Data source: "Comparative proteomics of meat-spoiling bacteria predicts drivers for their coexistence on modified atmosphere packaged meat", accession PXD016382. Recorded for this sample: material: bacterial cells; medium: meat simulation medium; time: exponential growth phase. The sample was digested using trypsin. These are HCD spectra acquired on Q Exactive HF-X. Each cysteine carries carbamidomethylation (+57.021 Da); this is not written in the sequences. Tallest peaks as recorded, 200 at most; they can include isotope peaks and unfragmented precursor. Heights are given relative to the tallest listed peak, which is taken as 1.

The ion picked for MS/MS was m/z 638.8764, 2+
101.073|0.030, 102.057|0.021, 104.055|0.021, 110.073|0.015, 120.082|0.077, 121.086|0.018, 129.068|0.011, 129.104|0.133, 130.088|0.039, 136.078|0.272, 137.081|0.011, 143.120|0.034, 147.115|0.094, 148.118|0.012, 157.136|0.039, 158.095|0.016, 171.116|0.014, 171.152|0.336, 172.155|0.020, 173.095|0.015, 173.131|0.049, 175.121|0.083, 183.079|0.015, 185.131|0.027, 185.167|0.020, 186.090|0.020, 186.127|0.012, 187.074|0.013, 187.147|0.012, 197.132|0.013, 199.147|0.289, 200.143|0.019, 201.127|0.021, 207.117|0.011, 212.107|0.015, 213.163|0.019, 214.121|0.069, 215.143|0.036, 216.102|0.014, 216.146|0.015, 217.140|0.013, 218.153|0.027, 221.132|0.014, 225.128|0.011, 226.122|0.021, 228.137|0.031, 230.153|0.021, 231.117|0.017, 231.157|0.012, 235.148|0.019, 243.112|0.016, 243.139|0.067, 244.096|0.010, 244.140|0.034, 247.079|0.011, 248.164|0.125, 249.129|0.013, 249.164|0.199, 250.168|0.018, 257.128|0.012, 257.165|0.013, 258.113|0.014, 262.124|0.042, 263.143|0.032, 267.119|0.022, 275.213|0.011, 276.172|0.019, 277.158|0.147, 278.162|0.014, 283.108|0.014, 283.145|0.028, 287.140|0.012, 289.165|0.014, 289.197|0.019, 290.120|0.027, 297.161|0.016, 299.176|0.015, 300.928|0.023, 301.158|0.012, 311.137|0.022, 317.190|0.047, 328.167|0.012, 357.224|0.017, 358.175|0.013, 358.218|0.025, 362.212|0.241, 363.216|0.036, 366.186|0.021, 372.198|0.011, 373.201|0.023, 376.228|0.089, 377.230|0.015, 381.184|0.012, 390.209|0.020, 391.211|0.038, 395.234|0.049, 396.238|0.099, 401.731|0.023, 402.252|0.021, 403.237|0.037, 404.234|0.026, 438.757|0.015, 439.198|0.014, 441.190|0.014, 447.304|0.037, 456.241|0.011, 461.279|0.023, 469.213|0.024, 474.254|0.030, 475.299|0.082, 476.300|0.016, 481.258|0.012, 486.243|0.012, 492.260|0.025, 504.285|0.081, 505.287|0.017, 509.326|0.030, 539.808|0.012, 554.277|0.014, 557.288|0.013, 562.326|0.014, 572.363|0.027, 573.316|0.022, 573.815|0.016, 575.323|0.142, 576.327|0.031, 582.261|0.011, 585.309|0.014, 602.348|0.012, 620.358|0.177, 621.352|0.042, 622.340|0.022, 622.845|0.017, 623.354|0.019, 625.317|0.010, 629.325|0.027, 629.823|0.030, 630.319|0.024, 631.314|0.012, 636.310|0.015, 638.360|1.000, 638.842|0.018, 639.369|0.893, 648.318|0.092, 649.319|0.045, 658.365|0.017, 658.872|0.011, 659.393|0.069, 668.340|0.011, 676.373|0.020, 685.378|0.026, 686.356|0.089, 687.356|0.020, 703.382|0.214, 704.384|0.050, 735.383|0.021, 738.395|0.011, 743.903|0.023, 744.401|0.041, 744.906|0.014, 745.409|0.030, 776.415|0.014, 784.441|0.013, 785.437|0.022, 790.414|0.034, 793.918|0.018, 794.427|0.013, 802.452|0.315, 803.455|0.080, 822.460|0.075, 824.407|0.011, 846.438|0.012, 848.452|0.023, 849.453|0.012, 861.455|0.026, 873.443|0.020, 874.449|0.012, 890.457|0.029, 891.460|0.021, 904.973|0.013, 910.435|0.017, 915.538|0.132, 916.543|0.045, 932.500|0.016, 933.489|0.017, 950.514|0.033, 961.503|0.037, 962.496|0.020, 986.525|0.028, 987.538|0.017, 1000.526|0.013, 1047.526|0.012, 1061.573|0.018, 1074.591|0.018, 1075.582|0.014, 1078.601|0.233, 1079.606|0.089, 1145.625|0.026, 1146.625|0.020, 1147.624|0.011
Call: VVYLVQATNAAK (high, 99%)
Calculated monoisotopic mass: 1275.7187 Da
Explained intensity: 43%
Backbone bonds with an ion: 9 of 11
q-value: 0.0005
Order not fixed by the main ion series: N9-A10
Peak labels:
imm. Q 101.073
y1-H2O 129.104
y1-NH3 130.088
imm. Y 136.078
imm. Y 13C 137.081
y1 147.115
y1 13C 148.118
int(NA-CO) 158.095
a2 171.152
a2 13C 172.155
int(AT) 173.095
int(LV-CO) 185.167
int(NA) 186.090
b2 199.147
y2-H2O 200.143
y2-NH3 201.127
int(LV) 213.163
int(TN) 216.102
y2 218.153
int(VQ) 228.137
int(VY-CO) 235.148
int(YL-CO) 249.164
int(YL-CO) 13C 250.168
int(NAA) 257.128
int(VY) 263.143
int(YL) 277.158
int(YL) 13C 278.162
int(ATN) 287.140
int(VQA) 299.176
int(ATNA) 358.175
b3 362.212
b3 13C 363.216
int(VYL) 376.228
int(VYL) 13C 377.230
y8^2 401.731
y4 403.237
a4 447.304
b4 475.299
b4 13C 476.300
y5 504.285
y5 13C 505.287
y10^2 539.808
y6 575.323
y6 13C 576.327
y7-H2O 685.378
y7-NH3 686.356
y7-NH3 13C 687.356
y7 703.382
y7 13C 704.384
y8-H2O 784.441
y8 802.452
y8 13C 803.455
y9 915.538
y9 13C 916.543
y10-NH3 1061.573
y10 1078.601
y10 13C 1079.606
Looks chimeric with: EAGAQYSGILGGR [z=2] - y1 175.121, b3 258.113, y3 289.165, y4 402.252, y6 572.363, y7 659.393, y8 822.460, y9 950.514, b11 1047.526